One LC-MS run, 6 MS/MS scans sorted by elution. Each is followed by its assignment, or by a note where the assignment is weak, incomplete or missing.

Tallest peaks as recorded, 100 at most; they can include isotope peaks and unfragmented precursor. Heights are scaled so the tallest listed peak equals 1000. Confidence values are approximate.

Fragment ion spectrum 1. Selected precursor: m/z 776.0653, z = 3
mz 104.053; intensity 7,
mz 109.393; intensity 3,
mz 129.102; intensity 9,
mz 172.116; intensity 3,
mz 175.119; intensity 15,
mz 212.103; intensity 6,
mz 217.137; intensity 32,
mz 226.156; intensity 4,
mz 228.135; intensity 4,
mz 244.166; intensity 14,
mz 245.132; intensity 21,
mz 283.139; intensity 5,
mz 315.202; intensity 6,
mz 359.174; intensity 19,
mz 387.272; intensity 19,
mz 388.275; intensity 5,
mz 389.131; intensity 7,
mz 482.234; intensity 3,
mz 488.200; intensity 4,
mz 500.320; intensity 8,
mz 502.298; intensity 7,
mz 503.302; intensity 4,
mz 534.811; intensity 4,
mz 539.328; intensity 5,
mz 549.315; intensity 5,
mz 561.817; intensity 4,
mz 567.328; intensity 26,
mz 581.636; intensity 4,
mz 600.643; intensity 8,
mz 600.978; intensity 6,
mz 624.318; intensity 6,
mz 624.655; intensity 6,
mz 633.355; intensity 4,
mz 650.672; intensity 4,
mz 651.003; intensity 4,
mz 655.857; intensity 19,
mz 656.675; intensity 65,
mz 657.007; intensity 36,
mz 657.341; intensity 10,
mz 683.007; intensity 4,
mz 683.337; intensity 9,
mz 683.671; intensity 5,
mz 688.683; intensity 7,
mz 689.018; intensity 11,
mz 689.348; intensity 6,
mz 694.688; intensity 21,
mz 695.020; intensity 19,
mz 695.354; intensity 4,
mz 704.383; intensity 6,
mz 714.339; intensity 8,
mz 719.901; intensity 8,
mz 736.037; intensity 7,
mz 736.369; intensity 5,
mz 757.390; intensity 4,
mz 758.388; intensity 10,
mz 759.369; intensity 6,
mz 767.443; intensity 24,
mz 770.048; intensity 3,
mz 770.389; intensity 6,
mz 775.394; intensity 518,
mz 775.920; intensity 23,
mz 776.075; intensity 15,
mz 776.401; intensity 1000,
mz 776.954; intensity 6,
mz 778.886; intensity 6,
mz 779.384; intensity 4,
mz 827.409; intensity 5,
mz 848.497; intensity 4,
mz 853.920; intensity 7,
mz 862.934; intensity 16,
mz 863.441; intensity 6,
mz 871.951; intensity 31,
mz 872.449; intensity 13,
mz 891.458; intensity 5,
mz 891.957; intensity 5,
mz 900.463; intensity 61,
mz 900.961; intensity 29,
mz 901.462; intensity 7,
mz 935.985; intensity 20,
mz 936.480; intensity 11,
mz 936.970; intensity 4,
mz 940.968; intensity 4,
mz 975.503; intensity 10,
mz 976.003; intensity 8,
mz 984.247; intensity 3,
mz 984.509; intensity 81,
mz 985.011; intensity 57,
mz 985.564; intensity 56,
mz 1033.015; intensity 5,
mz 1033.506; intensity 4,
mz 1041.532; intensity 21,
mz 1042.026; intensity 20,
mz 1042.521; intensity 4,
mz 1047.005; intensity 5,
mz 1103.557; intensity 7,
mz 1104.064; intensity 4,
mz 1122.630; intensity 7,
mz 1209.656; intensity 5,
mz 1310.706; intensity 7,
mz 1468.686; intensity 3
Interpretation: MINPAGPTHGH[Oxidation]EIRPSDGKAPK (55%); else MINPAGPTH[Oxidation]GHEIRPSDGKAPK (15%)
Neutral mass: 2325.174 Da
Ion assignments under the best match: y19++ 984.509, y19+++ 656.675, y17++ 900.463, y19++ isotope 985.011, y19+++ isotope 657.007, a2 217.137, y16++ 871.951, y17++ isotope 900.961, y20++ 1041.532, y20+++ 694.688, b2 245.132, y20++ isotope 1042.026, y18++ 935.985, y20+++ isotope 695.020, b3 359.174, y16-H2O++ 862.934, y2 244.166, y16++ isotope 872.449, y18++ isotope 936.480, y19-H2O++ 975.503, y19+++ 2nd isotope 657.341, y1-H2O 129.102, y19-H2O++ isotope 976.003, y5 500.320, y17++ 2nd isotope 901.462, immonium M 104.053, y13++ 704.383, y16-H2O++ isotope 863.441, NP internal 212.103, prec-NH3+++ 770.389, y3 315.202, y17-H2O++ 891.458, b20-H2O++ 1033.015, y17-H2O++ isotope 891.957, NPA internal 283.139, y2-H2O 226.156, y10++ 534.811, y20++ 2nd isotope 1042.521, y20+++ 2nd isotope 695.354, IN internal 228.135, prec-H2O+++ 770.048

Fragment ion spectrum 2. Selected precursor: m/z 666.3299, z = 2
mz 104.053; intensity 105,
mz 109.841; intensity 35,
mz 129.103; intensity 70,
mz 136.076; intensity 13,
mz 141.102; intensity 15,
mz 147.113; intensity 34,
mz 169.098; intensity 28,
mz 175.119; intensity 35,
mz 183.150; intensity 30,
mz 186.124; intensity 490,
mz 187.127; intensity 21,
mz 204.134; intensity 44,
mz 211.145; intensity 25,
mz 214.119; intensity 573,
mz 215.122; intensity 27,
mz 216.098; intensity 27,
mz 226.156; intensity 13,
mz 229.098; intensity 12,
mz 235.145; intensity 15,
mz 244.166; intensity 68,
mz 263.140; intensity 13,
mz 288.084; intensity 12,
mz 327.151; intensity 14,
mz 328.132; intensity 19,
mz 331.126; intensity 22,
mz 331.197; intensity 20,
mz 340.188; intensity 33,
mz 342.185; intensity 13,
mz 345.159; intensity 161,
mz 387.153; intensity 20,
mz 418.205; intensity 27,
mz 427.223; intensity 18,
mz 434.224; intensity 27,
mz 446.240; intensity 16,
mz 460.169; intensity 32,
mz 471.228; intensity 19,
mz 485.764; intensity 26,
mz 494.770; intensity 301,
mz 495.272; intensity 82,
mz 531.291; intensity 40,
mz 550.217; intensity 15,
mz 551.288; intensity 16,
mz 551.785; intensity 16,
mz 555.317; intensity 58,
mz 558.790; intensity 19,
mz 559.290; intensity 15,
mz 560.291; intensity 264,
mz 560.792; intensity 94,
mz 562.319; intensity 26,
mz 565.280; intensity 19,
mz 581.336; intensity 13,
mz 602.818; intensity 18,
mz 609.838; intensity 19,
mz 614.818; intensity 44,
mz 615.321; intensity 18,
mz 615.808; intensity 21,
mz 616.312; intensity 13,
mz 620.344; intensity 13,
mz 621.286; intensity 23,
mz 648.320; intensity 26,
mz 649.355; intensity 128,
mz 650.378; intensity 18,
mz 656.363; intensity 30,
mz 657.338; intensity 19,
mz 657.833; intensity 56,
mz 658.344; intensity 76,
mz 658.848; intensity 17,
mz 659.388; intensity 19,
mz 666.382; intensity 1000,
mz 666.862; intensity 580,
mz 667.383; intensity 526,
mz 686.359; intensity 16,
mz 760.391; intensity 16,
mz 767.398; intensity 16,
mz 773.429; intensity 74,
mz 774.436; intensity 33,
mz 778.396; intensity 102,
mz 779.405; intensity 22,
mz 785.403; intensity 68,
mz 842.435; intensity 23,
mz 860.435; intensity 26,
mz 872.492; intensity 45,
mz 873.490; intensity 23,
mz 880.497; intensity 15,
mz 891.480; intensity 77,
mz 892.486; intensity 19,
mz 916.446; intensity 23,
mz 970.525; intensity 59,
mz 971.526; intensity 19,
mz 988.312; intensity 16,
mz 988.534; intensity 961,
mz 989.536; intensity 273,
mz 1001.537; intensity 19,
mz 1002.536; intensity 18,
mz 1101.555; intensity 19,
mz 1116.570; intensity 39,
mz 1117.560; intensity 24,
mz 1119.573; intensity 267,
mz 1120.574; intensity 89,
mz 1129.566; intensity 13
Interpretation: TNDEVNKLNER (90%)
Backbone bonds with an ion: 9 of 10
Neutral mass: 1330.645 Da
Ion assignments: y6 773.429, y7 872.492, y4 531.291, y9 1116.570, y1 175.119, y6 isotope 774.436, b4 460.169, b2 216.098, y3 418.205, y7 isotope 873.490, b3 331.126, y10++ 615.808, y5 659.388, y9++ 558.790, y8 1001.537, y8 isotope 1002.536, y9++ isotope 559.290, y10++ isotope 616.312

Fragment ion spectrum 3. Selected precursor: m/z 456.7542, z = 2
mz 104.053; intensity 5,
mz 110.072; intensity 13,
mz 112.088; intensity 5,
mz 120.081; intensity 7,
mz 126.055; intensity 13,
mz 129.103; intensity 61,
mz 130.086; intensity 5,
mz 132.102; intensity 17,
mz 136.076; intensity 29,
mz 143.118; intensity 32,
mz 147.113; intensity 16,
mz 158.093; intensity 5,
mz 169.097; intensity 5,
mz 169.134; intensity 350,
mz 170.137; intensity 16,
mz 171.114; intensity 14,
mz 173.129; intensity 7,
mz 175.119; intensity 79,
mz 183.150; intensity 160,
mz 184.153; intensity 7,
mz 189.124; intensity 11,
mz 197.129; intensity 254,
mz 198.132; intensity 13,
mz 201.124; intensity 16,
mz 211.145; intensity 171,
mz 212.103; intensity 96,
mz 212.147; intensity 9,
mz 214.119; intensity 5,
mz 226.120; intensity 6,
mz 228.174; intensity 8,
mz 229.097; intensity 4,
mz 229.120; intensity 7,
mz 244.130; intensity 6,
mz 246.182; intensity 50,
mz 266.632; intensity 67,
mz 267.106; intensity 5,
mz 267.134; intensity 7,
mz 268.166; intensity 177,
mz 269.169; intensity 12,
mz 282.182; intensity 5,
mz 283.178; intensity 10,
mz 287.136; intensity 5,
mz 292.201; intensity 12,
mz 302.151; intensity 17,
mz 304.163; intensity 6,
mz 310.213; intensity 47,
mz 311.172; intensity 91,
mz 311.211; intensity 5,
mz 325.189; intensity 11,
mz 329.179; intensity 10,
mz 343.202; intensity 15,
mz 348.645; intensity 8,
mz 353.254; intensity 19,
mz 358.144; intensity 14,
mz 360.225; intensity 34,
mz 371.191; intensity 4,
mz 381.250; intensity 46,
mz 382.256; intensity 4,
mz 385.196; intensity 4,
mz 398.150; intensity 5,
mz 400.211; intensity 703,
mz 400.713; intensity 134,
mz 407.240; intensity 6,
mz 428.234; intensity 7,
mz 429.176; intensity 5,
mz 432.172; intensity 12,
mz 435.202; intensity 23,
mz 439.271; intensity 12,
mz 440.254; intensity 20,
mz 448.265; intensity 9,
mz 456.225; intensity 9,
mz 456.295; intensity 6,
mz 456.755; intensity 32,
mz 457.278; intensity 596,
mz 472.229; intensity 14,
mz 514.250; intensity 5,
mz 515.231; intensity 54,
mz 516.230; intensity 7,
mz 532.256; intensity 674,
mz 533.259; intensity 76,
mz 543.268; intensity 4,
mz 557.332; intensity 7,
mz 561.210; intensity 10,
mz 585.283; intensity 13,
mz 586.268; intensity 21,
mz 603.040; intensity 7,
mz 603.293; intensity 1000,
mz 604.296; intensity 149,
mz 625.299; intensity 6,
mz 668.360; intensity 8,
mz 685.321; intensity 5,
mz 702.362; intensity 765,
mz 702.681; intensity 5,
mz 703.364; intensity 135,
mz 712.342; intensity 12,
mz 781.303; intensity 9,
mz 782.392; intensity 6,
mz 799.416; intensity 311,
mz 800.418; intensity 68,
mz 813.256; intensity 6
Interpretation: LPVAPMER (99%)
Backbone bonds with an ion: 7 of 7
Neutral mass: 911.494 Da
Ion assignments: y5 603.293, y6 702.362, y7++ 400.211, y4 532.256, PV-CO internal 169.134, y7 799.416, PV internal 197.129, PVA internal 268.166, b2 211.145, a2 183.150, y5 isotope 604.296, y6 isotope 703.364, y7++ isotope 400.713, y1 175.119, y4 isotope 533.259, y7 isotope 800.418, y4++ 266.632, y4-NH3 515.231, b3 310.213, b4 381.250, VA-CO internal 143.118, prec++ 456.755, y3 435.202, y5-NH3 586.268, a4 353.254, y5++ 302.151, PV-CO internal isotope 170.137, PME internal 358.144, VA internal 171.114, y5-H2O 585.283, PV internal isotope 198.132, b3-H2O 292.201, PVA internal isotope 269.169, b2 isotope 212.147, a2 isotope 184.153, y4-NH3 isotope 516.230, y4++ isotope 267.134, PVAPME internal 625.299, y2 304.163, y7-NH3 782.392, y1-NH3 158.093, AP internal 169.097, immonium M 104.053, immonium R-NH3 112.088, y2-NH3 287.136, y4-H2O 514.250, b4 isotope 382.256

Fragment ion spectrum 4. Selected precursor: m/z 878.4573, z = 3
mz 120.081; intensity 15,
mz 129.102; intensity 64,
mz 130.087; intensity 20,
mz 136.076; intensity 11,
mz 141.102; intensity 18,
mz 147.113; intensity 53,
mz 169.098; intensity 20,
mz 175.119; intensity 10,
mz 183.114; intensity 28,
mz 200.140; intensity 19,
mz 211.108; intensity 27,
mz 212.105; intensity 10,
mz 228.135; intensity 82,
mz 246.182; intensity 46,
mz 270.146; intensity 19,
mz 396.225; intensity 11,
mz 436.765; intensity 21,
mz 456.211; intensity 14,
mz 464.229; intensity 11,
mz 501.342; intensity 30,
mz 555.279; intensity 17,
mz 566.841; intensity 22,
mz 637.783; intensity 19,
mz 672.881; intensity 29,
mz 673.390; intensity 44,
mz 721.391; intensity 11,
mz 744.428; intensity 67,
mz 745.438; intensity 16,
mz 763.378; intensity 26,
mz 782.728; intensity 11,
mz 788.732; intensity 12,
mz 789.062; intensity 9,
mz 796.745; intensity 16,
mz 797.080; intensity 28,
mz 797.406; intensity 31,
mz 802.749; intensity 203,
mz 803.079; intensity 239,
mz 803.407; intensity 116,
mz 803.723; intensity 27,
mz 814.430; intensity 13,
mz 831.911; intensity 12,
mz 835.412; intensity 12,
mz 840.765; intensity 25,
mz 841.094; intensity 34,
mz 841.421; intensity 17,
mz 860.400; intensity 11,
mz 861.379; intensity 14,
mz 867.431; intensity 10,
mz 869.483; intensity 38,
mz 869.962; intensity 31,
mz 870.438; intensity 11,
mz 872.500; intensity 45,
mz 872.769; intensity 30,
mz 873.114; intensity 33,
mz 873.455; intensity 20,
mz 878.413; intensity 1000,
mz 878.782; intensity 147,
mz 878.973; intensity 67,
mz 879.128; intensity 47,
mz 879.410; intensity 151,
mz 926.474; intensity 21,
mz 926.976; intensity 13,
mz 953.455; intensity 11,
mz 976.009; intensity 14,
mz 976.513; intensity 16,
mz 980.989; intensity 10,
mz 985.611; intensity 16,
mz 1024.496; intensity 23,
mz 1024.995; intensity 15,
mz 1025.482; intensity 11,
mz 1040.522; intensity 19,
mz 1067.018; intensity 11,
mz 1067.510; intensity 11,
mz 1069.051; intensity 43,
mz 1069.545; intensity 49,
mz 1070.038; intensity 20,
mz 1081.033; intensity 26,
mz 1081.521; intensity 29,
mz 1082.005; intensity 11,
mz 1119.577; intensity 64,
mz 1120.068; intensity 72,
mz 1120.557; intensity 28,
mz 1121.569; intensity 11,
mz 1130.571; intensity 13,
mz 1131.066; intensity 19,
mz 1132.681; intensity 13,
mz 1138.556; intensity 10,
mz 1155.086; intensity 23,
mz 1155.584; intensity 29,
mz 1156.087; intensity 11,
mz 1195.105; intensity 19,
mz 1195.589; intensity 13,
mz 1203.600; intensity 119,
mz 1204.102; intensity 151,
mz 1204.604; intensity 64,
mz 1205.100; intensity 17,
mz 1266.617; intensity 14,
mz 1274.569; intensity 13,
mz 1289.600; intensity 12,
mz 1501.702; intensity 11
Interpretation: LNPATGEVLEENPDFLKAGDAAIVK with a sodium ion in place of a proton (+21.982 Da); the site is not settled (90%)
Neutral mass: 2632.350 Da
Ion assignments: y23+++ isotope 803.079, y23+++ 802.749, y23++ isotope 1204.102, y23++ 1203.600, y23+++ 2nd isotope 803.407, b2 228.135, y8 744.428, y23++ 2nd isotope 1204.604, y1-H2O 129.102, y21++ 1119.577, y1 147.113, y20++ isotope 1069.545, y2 246.182, y7 673.390, y20++ 1069.051, y24+++ isotope 841.094, prec-NH3+++ 872.769, y5 501.342, y13++ 672.881, y22++ isotope 1155.584, b2-NH3 211.108, y24+++ 840.765, y22++ 1155.086, y11++ 566.841, y9++ 436.765, y17++ 926.474, PA internal 169.098, y20++ 2nd isotope 1070.038, y1-NH3 130.087, a2 200.140, PAT internal 270.146, y19++ 1040.522, y23-NH3++ 1195.105, PA-CO internal 141.102, y23++ 3rd isotope 1205.100, y24+++ 2nd isotope 841.421, PATGEV internal 555.279, y10 985.611, y18++ isotope 976.513, immonium F 120.081, PATGE internal 456.211, y18++ 976.009, y11 1132.681, y17++ isotope 926.976, b12 1289.600, b4 396.225, y14-NH3++ 721.391, b20++ 1067.018, y22++ 2nd isotope 1156.087, b14 1501.702, b18++ 980.989, NP internal 212.105

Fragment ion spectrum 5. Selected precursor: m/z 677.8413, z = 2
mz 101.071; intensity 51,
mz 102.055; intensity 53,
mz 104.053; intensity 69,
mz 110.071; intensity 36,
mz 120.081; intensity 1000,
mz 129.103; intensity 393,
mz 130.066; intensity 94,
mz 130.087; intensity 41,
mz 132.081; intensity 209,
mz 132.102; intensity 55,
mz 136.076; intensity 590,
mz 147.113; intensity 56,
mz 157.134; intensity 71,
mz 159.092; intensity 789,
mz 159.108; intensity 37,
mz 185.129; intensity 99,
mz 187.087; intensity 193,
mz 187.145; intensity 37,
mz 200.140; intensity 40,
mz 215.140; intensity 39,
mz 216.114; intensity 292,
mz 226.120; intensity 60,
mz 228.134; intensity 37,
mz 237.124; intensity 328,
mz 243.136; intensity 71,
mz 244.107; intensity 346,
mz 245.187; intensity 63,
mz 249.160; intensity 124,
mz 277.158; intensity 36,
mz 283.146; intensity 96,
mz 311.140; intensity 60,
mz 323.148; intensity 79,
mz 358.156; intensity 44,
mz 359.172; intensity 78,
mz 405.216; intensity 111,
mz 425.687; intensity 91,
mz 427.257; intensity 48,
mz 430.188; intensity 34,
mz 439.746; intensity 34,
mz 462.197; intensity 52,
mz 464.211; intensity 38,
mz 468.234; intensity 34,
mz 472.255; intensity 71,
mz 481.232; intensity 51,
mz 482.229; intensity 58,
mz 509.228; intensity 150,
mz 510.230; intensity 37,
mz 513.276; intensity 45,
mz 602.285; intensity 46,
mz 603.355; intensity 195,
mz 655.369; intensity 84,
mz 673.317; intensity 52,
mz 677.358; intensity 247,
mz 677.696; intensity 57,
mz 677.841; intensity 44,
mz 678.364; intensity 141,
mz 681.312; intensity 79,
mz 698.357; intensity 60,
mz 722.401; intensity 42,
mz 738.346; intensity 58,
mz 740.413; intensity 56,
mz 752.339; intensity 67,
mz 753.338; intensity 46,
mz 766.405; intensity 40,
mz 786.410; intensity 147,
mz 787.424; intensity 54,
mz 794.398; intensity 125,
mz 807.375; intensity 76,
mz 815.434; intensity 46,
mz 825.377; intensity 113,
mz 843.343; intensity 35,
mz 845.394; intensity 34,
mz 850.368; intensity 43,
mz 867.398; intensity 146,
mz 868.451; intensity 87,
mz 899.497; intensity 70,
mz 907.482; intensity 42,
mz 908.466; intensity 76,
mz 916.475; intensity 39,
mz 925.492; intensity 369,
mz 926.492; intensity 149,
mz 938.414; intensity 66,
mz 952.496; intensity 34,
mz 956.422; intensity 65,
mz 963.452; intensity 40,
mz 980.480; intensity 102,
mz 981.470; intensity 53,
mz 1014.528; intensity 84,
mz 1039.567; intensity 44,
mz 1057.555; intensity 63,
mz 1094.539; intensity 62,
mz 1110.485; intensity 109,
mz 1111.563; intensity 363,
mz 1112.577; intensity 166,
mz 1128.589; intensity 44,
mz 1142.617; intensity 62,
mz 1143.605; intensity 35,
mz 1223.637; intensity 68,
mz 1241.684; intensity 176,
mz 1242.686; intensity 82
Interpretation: GWWGGAHPFNLL (99%)
Backbone bonds with an ion: 7 of 11
Neutral mass: 1353.668 Da
Ion assignments: immonium F 120.081, immonium W 159.092, y9 925.492, y10 1111.563, b2 244.107, a2 216.114, y5 603.355, y9 isotope 926.492, b10 1110.485, y8 868.451, GGAH internal 323.148, PFN internal 359.172, y9-NH3 908.466, PFNL internal 472.255, b7 752.339, y2 245.187, y10-NH3 1094.539, y6 740.413, y1 132.102, b7 isotope 753.338, prec++ 677.841, immonium H 110.071, b3 430.188

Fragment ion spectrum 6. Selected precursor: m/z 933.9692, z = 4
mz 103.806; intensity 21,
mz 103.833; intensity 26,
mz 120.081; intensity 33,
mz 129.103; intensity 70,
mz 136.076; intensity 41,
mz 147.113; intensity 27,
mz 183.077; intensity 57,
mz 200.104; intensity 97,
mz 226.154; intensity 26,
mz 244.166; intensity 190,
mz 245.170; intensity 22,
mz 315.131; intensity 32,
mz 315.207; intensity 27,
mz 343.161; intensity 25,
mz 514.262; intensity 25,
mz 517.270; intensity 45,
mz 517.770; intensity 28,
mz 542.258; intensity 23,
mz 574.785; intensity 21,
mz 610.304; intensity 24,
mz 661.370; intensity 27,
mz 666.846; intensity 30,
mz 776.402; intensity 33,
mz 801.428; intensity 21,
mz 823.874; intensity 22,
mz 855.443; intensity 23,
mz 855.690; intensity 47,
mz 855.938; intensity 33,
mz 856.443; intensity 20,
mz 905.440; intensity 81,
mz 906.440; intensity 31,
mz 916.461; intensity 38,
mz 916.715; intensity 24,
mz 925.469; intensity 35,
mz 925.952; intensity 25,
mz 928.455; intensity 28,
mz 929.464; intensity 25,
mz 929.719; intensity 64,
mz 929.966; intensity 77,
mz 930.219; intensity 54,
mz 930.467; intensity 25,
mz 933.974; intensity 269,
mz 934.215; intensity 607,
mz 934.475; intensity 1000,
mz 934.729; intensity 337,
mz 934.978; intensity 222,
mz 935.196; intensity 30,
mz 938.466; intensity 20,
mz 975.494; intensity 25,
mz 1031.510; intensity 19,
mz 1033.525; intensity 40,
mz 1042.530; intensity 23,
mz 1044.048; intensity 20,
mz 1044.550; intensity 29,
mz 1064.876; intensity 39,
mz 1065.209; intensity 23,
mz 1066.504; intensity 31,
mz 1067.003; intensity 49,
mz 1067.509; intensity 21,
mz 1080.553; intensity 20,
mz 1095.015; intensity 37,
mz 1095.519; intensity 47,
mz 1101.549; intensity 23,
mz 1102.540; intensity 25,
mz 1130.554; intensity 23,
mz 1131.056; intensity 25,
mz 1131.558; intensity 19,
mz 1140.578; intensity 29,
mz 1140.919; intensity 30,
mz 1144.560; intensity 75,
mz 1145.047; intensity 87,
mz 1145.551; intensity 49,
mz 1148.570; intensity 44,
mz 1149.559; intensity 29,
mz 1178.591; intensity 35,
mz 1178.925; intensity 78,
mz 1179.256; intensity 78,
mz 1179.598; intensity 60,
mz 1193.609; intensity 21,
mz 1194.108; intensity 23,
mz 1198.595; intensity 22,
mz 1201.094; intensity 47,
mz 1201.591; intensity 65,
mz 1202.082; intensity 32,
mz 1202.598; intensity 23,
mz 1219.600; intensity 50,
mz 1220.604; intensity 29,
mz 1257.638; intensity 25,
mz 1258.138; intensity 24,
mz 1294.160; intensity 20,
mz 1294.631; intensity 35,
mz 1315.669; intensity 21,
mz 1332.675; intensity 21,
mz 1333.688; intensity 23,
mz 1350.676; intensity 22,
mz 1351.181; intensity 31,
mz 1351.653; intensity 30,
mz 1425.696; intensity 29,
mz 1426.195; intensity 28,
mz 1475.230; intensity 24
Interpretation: AQDGGIVSAAYIYGLESGLLDGVIIADKEDGFAAAPK plus a potassium ion in place of a proton (+37.956 Da), site not determined (90%)
Neutral mass: 3731.848 Da
Ion assignments: prec++++ 933.974, y2 244.166, b2 200.104, y9 905.440, y35+++ 2nd isotope 1179.256, y35+++ isotope 1178.925, prec-NH3++++ isotope 929.966, y1-H2O 129.103, prec-NH3++++ 929.719, y35+++ 3rd isotope 1179.598, b2-NH3 183.077, prec-NH3++++ 2nd isotope 930.219, y12 1219.600, y34++++ isotope 855.690, y10++ 517.270, y11 1148.570, immonium Y 136.076, y10 1033.525, y35+++ 1178.591, y8 776.402, y34++++ 2nd isotope 855.938, immonium F 120.081, b3 315.131, y9 isotope 906.440, y26++ isotope 1351.181, y13++ 666.846, y12 isotope 1220.604, y21++ isotope 1044.550, y10++ isotope 517.770, y3 315.207, y1 147.113, y7 661.370, y2-H2O 226.154, a6 514.262, prec-NH3++++ 3rd isotope 930.467, DGGI internal 343.161, y12++ 610.304, y13 isotope 1333.688, b6 542.258, y34++++ 855.443, y11-H2O 1130.554, y26++ 1350.676, y2 isotope 245.170, y13 1332.675, y16++ 801.428, y11++ 574.785, y13-NH3 1315.669, y21++ 1044.048, y25++ 1294.160, y30+++ 1031.510, y11-H2O isotope 1131.558

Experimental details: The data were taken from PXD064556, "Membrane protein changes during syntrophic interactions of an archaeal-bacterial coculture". Organisms in this study: Nitratidesulfovibrio vulgaris str. Hildenborough and Methanococcus maripaludis S2. The sample: treatment: monoculture; material: whole cells; medium: CCMA medium, anaerobic, 37 °C; time: stationary phase. Enzymatic digestion was performed using trypsin. Fragment spectra were generated by HCD and measured on Orbitrap Exploris 480.